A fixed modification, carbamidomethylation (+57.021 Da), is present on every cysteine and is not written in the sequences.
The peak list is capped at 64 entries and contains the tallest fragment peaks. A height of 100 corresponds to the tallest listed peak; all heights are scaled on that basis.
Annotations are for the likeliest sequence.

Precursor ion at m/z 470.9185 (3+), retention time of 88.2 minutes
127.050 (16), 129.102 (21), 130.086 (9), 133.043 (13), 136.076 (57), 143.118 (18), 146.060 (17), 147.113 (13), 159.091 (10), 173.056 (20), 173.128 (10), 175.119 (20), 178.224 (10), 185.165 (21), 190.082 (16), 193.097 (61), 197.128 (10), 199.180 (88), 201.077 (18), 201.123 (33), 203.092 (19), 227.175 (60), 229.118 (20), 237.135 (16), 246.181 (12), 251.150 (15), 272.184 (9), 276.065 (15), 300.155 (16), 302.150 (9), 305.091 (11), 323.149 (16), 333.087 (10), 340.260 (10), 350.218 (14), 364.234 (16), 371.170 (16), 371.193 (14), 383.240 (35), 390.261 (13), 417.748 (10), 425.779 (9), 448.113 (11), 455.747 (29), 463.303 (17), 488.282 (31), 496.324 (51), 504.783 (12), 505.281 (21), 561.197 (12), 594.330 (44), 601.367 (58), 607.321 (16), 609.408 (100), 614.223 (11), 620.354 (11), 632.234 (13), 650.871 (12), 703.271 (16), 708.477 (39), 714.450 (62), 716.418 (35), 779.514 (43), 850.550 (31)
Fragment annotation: 129.102 -> y1-18, 130.086 -> y1-17, 133.043 -> immonium C(cam), 147.113 -> y1, 173.056 -> b2, 246.181 -> y2, 300.155 -> int(DLA), 305.091 -> a3, 333.087 -> b3, 350.218 -> int(LHV), 364.234 -> int(ILH), 371.193 -> int(DLAA), 383.240 -> y3, 390.261 -> y7^2, 425.779 -> y8^2, 448.113 -> b4, 463.303 -> int(VILH), 496.324 -> y4, 561.197 -> b5, 609.408 -> y5, 614.223 -> b6-18, 632.234 -> b6, 703.271 -> b7, 708.477 -> y6, 779.514 -> y7, 850.550 -> y8
Ranking:
* GDCDLAAVILHVK: 99%
Modified residues: only the fixed ones
Molecular formula: C61H103N17O19S
Mass error: -0.0 ppm
Cleavages seen: 11 of 12
Protein: C-C motif chemokine 28 (CCL28, Q9NRJ3)
Species: Homo sapiens
Precursor neutral mass: 1409.734 Da
Termini: one end was not made by the enzyme
Stretches of unproven order: G1-D2

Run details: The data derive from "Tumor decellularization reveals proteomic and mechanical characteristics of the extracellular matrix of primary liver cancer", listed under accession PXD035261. The biological material was derived from Homo sapiens. For digestion, trypsin was used. Precursors were fragmented using HCD; instrument: Orbitrap Fusion Lumos.